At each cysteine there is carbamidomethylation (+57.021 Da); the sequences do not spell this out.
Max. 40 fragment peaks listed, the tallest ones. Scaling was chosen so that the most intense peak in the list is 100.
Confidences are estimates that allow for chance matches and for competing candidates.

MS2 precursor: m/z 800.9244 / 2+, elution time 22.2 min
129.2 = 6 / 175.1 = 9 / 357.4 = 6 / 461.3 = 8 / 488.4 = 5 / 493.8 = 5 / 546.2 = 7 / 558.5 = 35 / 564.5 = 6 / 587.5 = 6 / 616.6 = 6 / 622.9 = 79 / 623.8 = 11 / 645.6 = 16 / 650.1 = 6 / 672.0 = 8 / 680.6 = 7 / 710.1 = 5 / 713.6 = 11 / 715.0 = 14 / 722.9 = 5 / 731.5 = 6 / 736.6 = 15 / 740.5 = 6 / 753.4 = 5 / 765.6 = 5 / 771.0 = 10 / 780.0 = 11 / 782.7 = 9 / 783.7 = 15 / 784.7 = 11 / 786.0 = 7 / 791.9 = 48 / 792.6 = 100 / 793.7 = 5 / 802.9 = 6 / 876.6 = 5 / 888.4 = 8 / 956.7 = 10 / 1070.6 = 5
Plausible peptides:
1. KLDEARNELASAQR (prob. 0.99)
Modifications: none
Calculated mass: 1599.8329 Da
Backbone bonds with an ion: 7 of 13
Source protein: Chaperone protein ClpB (clpB, A0AAX3WPL2)
Organism: Methylorubrum extorquens
Residues whose order the peaks leave open: K1-L2, A5-R6, N7-E8, L9-A10, S11-Q13
Assigned peaks: 175.1 [y1] | 461.3 [y4] | 645.6 [y6] | 888.4 [y8] | 558.5 [y10^2] | 622.9 [y11^2] | 680.6 [y12^2] | 713.6 [b6] | 956.7 [b8] | 791.9 [p-H2O^2]

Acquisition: The sample was taken from Methylorubrum extorquens PA1. Experimental condition: strain: PA1; material: bacterial cells. Proteins were digested with trypsin. The spectra come from Orbitrap Fusion, and fragmentation was by HCD. Fragment m/z values are accurate only to about 0.5.